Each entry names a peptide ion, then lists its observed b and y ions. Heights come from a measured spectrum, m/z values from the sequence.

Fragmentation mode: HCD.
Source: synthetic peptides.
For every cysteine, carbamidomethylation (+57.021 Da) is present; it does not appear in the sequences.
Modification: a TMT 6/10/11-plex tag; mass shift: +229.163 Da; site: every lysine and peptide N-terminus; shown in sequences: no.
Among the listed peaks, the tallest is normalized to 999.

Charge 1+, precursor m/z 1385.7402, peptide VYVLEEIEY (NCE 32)
329.239	310	b(1)
492.302	599	b(2)
591.370	739	b(3)
704.454	480	b(4)
833.497	649	b(5)
962.540	999	b(6)
1075.624	290	b(7)
1204.666	210	b(8)

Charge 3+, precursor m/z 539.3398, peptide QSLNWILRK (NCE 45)
266.692	16	y(2)²⁺
323.234	16	y(3)²⁺
358.229	343	b(1)
376.276	578	y(1)
379.776	31	y(4)²⁺
445.261	421	b(2)
472.816	31	y(5)²⁺
529.837	31	y(6)²⁺
532.377	31	y(2)
558.345	312	b(3)
620.872	31	b(8)²⁺
645.461	31	y(3)
672.388	999	b(4)
758.545	31	y(4)
858.467	250	b(5)
944.624	31	y(5)
971.551	62	b(6)
1058.667	62	y(6)
1084.635	78	b(7)
1171.751	16	y(7)
1258.783	62	y(8)

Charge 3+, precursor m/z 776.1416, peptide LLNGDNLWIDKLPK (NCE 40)
343.254	380	b(1)
376.276	180	y(1)
456.338	200	b(2)
472.339	490	y(4)²⁺
473.328	999	y(2)
529.852	60	y(5)²⁺
570.381	130	b(3)
586.413	210	y(3)
627.403	50	b(4)
679.434	70	y(7)²⁺
735.976	20	y(8)²⁺
742.430	330	b(5)
792.997	60	y(9)²⁺
856.473	400	b(6)
871.006	140	b(11)²⁺
879.022	20	y(11)²⁺
927.548	80	b(12)²⁺
936.043	30	y(12)²⁺
943.670	100	y(4)
969.557	300	b(7)
992.585	40	y(13)²⁺
1058.697	120	y(5)
1155.636	130	b(8)
1171.781	80	y(6)
1268.720	60	b(9)
1357.861	40	y(7)
1383.747	170	b(10)

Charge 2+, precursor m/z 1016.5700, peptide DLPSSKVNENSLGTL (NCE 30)
132.102	10	y(1)
233.150	40	y(2)
290.171	20	y(3)
345.197	999	b(1)
403.255	10	y(4)
458.281	699	b(2)
555.334	50	b(3)
593.366	210	b(7)²⁺
604.330	10	y(6)
642.366	60	b(4)
650.387	230	b(8)²⁺
714.909	460	b(9)²⁺
729.398	40	b(5)
771.930	609	b(10)²⁺
787.933	30	y(13)²⁺
815.446	899	b(11)²⁺
844.475	20	y(14)²⁺
847.416	10	y(8)
871.988	709	b(12)²⁺
900.499	669	b(13)²⁺
951.023	519	b(14)²⁺
1086.656	60	b(6)
1185.724	60	b(7)
1299.767	50	b(8)
1303.742	20	y(10)
1390.774	30	y(11)
1428.810	30	b(9)
1477.806	20	y(12)
1542.853	30	b(10)
1574.859	180	y(13)
1687.943	60	y(14)

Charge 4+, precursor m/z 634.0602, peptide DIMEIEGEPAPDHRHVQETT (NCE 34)
120.066	40	y(1)
221.113	30	y(2)
345.197	160	b(1)
350.156	20	y(3)
435.725	70	y(7)²⁺
458.281	390	b(2)
478.214	30	y(4)
504.254	40	y(8)²⁺
506.243	20	y(13)³⁺
561.768	20	y(9)²⁺
577.283	20	y(5)
589.322	450	b(3)
610.294	220	y(10)²⁺
645.813	60	y(11)²⁺
694.339	340	y(12)²⁺
714.342	40	y(6)
718.364	999	b(4)
787.371	150	y(14)²⁺
831.448	170	b(5)
851.893	60	y(15)²⁺
870.443	60	y(7)
908.435	10	y(16)²⁺
910.446	20	b(14)²⁺
960.491	30	b(6)
1007.502	130	y(8)
1017.512	30	b(7)
1122.529	10	y(9)
1219.581	90	y(10)
1290.619	20	y(11)
1387.671	20	y(12)

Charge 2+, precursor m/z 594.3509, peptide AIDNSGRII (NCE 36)
132.102	50	y(1)
245.186	110	y(2)
301.207	300	b(1)
401.287	20	y(3)
414.291	170	b(2)
472.262	999	b(7)²⁺
528.804	200	b(8)²⁺
529.318	949	b(3)
545.341	60	y(5)
643.361	180	b(4)
659.383	869	y(6)
730.393	100	b(5)
774.410	150	y(7)
787.415	110	b(6)
887.495	200	y(8)

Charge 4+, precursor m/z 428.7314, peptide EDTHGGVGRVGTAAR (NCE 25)
175.119	42	y(1)
356.677	114	b(4)²⁺
359.213	10	b(1)
379.879	219	y(12)³⁺
385.188	42	b(5)²⁺
394.230	31	y(8)²⁺
413.221	31	b(10)³⁺
413.562	749	y(13)³⁺
443.764	21	y(9)²⁺
451.904	10	y(14)³⁺
472.275	156	y(10)²⁺
474.240	583	b(2)
489.590	10	b(13)³⁺
500.786	999	y(11)²⁺
513.269	31	b(14)³⁺
569.315	31	y(12)²⁺
574.331	31	y(6)
575.287	177	b(3)

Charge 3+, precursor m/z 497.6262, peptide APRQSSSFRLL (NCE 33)
132.102	316	y(1)
245.186	233	y(2)
277.684	999	b(3)²⁺
301.207	749	b(1)
341.714	183	b(4)²⁺
385.230	83	b(5)²⁺
401.287	67	y(3)
428.746	83	b(6)²⁺
472.262	583	b(7)²⁺
545.796	450	b(8)²⁺
548.355	216	y(4)
595.836	183	y(10)²⁺
635.388	500	y(5)
722.420	433	y(6)
809.452	416	y(7)
937.510	200	y(8)